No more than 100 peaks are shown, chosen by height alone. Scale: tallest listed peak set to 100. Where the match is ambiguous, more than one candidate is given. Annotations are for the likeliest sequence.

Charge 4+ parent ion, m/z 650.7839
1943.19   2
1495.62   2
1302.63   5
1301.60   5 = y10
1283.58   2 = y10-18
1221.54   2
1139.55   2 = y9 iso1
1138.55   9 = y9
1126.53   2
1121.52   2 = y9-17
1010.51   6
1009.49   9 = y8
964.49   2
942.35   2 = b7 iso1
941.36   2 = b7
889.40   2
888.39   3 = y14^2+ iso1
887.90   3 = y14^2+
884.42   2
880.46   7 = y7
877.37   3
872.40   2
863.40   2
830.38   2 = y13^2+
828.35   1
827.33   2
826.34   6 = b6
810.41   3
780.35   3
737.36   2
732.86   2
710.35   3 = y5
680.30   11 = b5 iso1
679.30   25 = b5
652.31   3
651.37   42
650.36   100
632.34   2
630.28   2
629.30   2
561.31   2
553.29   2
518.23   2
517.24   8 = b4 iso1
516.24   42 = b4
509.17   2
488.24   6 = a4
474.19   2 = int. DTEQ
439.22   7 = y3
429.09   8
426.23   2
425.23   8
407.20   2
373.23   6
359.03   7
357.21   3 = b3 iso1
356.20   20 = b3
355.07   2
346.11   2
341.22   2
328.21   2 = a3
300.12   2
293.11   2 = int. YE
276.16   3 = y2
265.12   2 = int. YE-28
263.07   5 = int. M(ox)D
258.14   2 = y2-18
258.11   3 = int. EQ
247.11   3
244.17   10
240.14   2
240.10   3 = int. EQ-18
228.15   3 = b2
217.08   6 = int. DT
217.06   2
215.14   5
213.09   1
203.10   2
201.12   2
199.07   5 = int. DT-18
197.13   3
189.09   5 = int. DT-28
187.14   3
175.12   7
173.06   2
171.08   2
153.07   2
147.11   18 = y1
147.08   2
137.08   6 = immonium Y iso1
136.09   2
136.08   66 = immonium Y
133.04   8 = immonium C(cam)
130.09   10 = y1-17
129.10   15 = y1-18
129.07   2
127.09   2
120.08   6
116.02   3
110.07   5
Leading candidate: RAQC(cam)YM(ox)DTEQYEEAVRDYEK
Confidence: secure
Modified residues: carbamidomethylation on C4 and oxidation on M6; Theoretical neutral mass: 2599.0955 Da; Cleavages seen: 14 of 19; Organism: Homo sapiens; Observed mass: 2599.106 Da; Stretches of unproven order: R1-A2, T8-Q10, A14-V15, R16-D17

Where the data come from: Taxon: Homo sapiens. Sample details: strain: HEK293T; material: cells; method: Q Exactive, data-dependent MS/MS. Cleavage enzyme: trypsin. Fragment ions were generated by HCD.